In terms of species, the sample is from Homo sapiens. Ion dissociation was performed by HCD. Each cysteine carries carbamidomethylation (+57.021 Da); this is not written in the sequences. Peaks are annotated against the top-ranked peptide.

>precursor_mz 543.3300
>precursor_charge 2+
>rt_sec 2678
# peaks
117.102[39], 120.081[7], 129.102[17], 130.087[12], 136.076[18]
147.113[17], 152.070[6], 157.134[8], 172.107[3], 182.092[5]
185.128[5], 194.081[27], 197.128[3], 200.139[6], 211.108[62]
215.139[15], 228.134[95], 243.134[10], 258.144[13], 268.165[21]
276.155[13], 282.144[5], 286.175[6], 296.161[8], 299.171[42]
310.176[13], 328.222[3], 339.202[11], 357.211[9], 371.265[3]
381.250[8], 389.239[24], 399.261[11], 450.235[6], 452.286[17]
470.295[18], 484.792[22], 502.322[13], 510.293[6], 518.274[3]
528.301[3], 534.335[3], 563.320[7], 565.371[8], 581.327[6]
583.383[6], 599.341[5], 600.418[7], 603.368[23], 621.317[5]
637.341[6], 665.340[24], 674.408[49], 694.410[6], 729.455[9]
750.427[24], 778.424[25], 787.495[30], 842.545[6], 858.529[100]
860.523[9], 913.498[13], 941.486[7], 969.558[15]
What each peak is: 129.102 -> y1-H2O, 130.087 -> y1-NH3, 147.113 -> y1, 157.134 -> AI-CO internal, 185.128 -> AI internal, 197.128 -> TL-H2O internal, 200.139 -> a2, 211.108 -> b2-NH3, 215.139 -> TL internal, 228.134 -> b2, 243.134 -> IE internal, 258.144 -> y2-H2O, 268.165 -> IAT-H2O internal, 276.155 -> y2, 282.144 -> b3-NH3, 286.175 -> IAT internal, 299.171 -> b3, 328.222 -> TLI internal, 357.211 -> AIAT internal, 389.239 -> y3, 399.261 -> IATL internal, 484.792 -> y9-H2O++, 502.322 -> y4, 603.368 -> y5, 674.408 -> y6, 787.495 -> y7, 858.529 -> y8, 969.558 -> y9-NH3
Match: VQAIATLIEK
Confidence: very high, 99%
PTMs: none | Formula: C49H88N12O15 | Precursor mass error: -3.5 ppm | Explained intensity: 63% | Backbone bonds with an ion: 8 of 9 | Residues whose order the peaks leave open: V1-Q2